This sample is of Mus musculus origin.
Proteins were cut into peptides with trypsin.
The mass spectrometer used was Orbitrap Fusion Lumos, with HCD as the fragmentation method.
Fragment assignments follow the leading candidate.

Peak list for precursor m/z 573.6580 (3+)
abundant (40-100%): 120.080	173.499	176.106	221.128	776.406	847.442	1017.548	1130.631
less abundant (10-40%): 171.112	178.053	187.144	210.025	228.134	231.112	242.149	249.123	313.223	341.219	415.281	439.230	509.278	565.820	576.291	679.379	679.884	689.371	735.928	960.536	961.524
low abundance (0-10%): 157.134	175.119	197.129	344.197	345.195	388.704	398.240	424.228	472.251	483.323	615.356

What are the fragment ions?
175.119 = y1+ +R, 439.230 = y3+ +TY, 576.291 = y4+ +H, 689.371 = y5+ +L, 345.195 = y5++, 776.406 = y6+ +S, 388.704 = y6++, 847.442 = y7+ +A, 424.228 = y7++, 960.536 = y8+ +L, 1017.548 = y9+ +G, 509.278 = y9++, 1130.631 = y10+ +L, 565.820 = y10++, 615.356 = y11++ +V, 679.379 = y13++ +GA, 735.928 = y14++ +L, 249.123 = b2+ +FT, 231.112 = b2-H2O+, 344.197 = b3-H2O+, 472.251 = b5-H2O+, 221.128 = a2+, 171.112 = internal LG, 228.134 = internal GAV, 242.149 = internal LGA, 341.219 = internal LGAV, 120.080 = imm. F, 679.884 = y13++ iso1

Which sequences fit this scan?
FTLGAVLGLASLHTYR
Assignment confidence: 99%

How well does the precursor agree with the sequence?
theoretical_mz=573.6578; error=+0.4 ppm.

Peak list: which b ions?
b2.

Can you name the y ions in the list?
y1, y3, y4, y5, y6, y7, y8, y9, y10, y11, y13 and y14.

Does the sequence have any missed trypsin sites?
No site was missed.